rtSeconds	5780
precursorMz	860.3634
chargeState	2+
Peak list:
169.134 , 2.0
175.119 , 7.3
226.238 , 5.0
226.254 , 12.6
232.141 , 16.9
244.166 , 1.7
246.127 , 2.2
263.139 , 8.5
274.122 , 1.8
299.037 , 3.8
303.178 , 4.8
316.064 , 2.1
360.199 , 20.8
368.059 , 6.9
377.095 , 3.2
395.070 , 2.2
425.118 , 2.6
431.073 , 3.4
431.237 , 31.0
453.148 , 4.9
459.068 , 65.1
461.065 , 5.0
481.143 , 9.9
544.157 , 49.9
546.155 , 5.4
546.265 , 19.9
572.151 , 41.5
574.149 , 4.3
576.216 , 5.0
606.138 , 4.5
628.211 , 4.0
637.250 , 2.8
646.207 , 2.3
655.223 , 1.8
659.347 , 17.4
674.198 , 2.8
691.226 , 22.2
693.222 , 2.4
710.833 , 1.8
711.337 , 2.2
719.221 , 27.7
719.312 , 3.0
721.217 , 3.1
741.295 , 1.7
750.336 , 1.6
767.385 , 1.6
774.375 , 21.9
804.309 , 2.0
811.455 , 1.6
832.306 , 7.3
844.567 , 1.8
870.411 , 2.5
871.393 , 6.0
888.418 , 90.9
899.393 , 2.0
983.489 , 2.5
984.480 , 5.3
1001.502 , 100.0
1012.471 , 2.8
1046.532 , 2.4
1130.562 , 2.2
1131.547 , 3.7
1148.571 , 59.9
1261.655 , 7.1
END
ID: M[Oxidation]C[Trioxidation]C[Carbamidomethyl]LFINDLDAGAGR 90%
Modified residues: oxidation on M1, trioxidation on C2 and carbamidomethylation on C3; Calculated mass: 1718.7062 Da; Intensity explained: 84%; Bond coverage: 13 of 14; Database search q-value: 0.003; Measured neutral mass: 1718.712 Da; Residues the ladder does not order: M1-C2
Peak labels:
175.119  y1
232.141  y2
246.127  internal C[Carbamidomethyl]L-CO
274.122  internal C[Carbamidomethyl]L
299.037  b2
303.178  y3
360.199  y4
395.070  b3-CH4SO
425.118  internal C[Trioxidation]C[Carbamidomethyl]L
431.073  a3
431.237  y5
459.068  b3
544.157  a4
546.265  y6
572.151  b4
655.223  b5-CH4SO
659.347  y7
691.226  a5
719.221  b5
774.375  y8
804.309  a6
832.306  b6
870.411  y9-H2O
871.393  y9-NH3
888.418  y9
983.489  y10-H2O
984.480  y10-NH3
1001.502  y10
1130.562  y11-H2O
1131.547  y11-NH3
1148.571  y11
1261.655  y12

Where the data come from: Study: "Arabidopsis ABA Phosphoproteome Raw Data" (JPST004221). The sample under study is from Arabidopsis thaliana. Proteolytic enzyme: trypsin. The instrument was Q Exactive, and the fragmentation method was HCD.